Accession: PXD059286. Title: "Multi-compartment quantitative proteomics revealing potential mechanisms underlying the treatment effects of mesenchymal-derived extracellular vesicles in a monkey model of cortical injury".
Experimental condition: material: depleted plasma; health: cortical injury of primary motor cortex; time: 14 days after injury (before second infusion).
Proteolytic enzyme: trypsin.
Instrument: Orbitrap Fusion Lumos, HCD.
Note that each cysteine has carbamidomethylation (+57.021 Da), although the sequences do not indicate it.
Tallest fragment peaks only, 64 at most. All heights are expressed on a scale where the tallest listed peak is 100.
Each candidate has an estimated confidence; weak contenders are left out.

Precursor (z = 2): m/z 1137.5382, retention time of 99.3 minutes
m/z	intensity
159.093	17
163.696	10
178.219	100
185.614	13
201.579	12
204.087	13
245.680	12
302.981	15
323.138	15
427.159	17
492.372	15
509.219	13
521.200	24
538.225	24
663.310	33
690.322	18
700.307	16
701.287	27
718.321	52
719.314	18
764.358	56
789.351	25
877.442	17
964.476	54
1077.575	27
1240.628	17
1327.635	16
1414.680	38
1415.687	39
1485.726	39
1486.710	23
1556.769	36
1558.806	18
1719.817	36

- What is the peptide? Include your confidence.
  [-17.0265]-QSNNKYAASSYLSLTSDQWK
Confidence in the match: 0.99

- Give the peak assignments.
  663.310	y5
764.358	y6
877.442	y7
964.476	y8
1077.575	y9
1240.628	y10
1327.635	y11
1414.680	y12
1485.726	y13
1556.769	y14
1719.817	y15
427.159	b4
718.321	b6
789.351	b7
538.225	b5-NH3
700.307	b6-H2O
701.287	b6-NH3
509.219	b10-NH3++
690.322	b13-H2O++
159.093	Imm-W
1415.687	y12 M+1

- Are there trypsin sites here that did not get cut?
  n = 1; after K5.

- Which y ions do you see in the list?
  y5, y6, y7, y8, y9, y10, y11, y12, y13, y14 and y15.

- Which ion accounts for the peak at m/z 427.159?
  m/z 427.159 is b4: the first 4 residues (QSNN), charge 1+.

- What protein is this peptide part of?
  Ig-like domain-containing protein (F6QQP0), residues 103 to 122 (not unique: other genes encoding it, 5).